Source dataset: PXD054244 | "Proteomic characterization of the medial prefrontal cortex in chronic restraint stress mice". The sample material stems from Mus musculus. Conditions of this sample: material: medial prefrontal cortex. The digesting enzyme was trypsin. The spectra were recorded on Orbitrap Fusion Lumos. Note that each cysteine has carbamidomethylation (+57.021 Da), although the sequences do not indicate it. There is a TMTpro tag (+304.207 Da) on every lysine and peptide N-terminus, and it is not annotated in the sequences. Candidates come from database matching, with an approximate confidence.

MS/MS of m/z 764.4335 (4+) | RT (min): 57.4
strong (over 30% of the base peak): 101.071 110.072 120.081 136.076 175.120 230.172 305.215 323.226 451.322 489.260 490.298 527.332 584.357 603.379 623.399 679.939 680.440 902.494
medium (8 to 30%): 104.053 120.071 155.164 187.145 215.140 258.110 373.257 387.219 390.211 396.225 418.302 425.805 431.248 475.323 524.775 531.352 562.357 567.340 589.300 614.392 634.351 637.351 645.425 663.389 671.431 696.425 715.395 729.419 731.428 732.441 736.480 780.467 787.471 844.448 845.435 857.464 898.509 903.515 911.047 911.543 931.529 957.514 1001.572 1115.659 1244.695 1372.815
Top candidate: LKPNPSLLFSDVYQEMPAQLR, firm
Modified residues: only the fixed ones; Chemical formula: C127[13C]14H226N30[15N]4O38S; Calculated monoisotopic mass: 3053.6869 Da; Precursor mass error: +5.9 ppm; From protein: 2-oxoisovalerate dehydrogenase subunit alpha, mitochondrial (Bckdha, P50136); Species: Mus musculus; Neutral mass: 3053.705 Da
Explained peaks: immonium F at 120.08, immonium Y at 136.08, b7^2 isotope at 680.44, immonium Q at 101.07, b7^2 at 679.94, y5 at 584.36, y1 at 175.12, intact tag at 305.22, b6^2 at 623.40, b4^2 at 531.35, b2^2 at 425.81, b11^2 isotope at 911.54, b8^2 at 736.48, b1 at 418.30, b6-H2O^2 at 614.39, y7 at 844.45, y6 at 715.40, b7-NH3^2 at 671.43, immonium M at 104.05, b11^2 at 911.05